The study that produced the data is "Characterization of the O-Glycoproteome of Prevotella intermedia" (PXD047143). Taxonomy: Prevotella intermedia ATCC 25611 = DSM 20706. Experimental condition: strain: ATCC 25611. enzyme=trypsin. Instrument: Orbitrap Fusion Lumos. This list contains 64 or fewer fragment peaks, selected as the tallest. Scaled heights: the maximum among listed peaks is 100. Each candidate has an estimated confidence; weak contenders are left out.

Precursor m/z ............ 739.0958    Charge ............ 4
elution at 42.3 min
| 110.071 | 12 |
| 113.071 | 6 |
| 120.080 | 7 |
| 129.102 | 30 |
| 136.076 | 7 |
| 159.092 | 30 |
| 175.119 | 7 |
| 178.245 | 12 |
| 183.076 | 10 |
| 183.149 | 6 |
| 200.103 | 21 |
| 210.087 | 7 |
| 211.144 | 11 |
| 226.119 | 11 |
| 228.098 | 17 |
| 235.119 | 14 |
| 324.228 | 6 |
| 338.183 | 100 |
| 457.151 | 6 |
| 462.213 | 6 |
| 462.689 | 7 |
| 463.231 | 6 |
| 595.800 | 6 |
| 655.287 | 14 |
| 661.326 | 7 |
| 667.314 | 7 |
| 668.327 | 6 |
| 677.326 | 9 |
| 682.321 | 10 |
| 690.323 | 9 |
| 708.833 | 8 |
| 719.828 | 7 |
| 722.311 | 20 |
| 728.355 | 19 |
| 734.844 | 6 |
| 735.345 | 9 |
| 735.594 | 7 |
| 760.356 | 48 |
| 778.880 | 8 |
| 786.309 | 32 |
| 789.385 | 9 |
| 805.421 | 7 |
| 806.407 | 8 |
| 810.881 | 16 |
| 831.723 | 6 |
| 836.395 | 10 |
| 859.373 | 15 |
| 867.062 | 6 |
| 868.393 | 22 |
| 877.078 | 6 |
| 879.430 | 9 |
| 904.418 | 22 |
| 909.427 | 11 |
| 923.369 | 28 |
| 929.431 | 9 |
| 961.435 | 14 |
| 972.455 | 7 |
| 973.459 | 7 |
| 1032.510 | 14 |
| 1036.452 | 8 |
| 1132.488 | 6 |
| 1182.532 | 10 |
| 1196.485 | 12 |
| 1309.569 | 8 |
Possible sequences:
  [Delta:H(2)C(2)]-NSPHLDVDKWDTPILC[Carbamidomethyl]IHGEM[Oxidation]DYR - 85%
  something unlisted - 15%
Modifications: an acetaldehyde adduct on the N-terminus, carbamidomethylation on C16 and oxidation on M21
Theoretical neutral mass: 2952.3535 Da
Backbone bonds with an ion: 17 of 23
Measured neutral mass: 2952.354 Da
Peak labels: {"immonium H": 110.07, "a1": 113.07, "immonium Y": 136.08, "immonium W": 159.09, "y1": 175.12, "int. PI-CO": 183.15, "a2": 200.10, "b2-H2O": 210.09, "int. PI": 211.14, "b2": 228.10, "int. PH": 235.12, "int. PIL": 324.23, "y2": 338.18, "b4": 462.21, "int. PHLD": 463.23, "y10++": 655.29, "b11++": 667.31, "int. PHLDVD": 677.33, "y22++++": 682.32, "b6": 690.32, "b12-H2O++": 708.83, "y6-CH4SO": 722.31, "y12-CH4SO++": 728.36, "precursor-NH3++++": 734.84, "y12++": 760.36, "y13-CH4SO++": 778.88, "y6": 786.31, "b7": 789.39, "y13++": 810.88, "y14-CH4SO++": 836.40, "y7-CH4SO": 859.37, "y14++": 868.39, "y21+++": 877.08, "b8": 904.42, "y22+++": 909.43, "y7": 923.37, "y15-CH4SO++": 929.43, "y15++": 961.44, "y8-CH4SO": 972.46, "y8-CH4SO 13C": 973.46, "b9": 1032.51, "y8": 1036.45, "y9-CH4SO": 1132.49, "y9": 1196.49, "y10": 1309.57}